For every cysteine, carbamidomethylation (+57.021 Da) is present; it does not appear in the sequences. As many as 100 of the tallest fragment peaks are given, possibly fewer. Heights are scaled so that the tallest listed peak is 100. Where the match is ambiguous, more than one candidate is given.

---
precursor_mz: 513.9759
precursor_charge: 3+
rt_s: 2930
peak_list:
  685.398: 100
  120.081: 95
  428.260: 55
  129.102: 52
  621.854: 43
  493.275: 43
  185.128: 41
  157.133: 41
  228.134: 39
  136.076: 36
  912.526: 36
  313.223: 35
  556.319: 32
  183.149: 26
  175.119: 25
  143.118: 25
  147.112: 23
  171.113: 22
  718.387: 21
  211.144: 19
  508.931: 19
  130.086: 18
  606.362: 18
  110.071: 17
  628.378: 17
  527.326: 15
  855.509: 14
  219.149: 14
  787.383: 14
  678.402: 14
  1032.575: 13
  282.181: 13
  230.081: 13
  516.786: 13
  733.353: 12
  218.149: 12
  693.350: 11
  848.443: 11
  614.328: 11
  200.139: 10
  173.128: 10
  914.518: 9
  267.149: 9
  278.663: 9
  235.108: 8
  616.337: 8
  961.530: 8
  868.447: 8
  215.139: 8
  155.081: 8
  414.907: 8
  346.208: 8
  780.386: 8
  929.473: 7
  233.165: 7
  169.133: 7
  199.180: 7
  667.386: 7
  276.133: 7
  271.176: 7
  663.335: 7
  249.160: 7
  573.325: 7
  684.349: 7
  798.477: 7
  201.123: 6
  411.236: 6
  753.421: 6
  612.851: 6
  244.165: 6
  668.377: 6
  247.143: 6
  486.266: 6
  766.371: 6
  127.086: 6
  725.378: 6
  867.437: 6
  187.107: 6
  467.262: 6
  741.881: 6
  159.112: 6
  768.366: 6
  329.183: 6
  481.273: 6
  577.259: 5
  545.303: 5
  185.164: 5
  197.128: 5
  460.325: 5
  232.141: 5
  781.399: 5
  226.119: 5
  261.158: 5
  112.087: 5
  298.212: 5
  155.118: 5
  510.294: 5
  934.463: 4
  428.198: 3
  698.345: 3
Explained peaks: y1-H2O = 129.102, y1-NH3 = 130.086, y1 = 147.112, a2 = 157.133, b2 = 185.128, b3 = 298.212, y12(3+) = 414.907, y4 = 460.325, y9(2+) = 481.273, y10(2+) = 516.786, y11(2+) = 573.325, y12-H2O(2+) = 612.851, y12(2+) = 621.854, y13(2+) = 678.402, y8 = 848.443, y9 = 961.530, y10 = 1032.575
Best match: ALLPLALDGTDKGKK
Chance of being right: 0.99
Chemical formula: C69H122N18O21
Calculated mass: 1538.9032 Da
Precursor mass error: +1.7 ppm
Share of listed intensity explained: 21%
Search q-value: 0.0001
Source protein: UNC-45/Cro1/She4 central domain-containing protein (A0A7M7G5Z9)
Precursor neutral mass: 1538.906 Da
Order not fixed by the main ion series: A1-L2, D8-D11, K12-K14

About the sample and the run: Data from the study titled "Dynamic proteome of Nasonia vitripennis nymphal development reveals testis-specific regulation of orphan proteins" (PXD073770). Sample source (organism): Nasonia vitripennis. Protease used: trypsin. Tandem mass spectra were obtained on Q Exactive HF.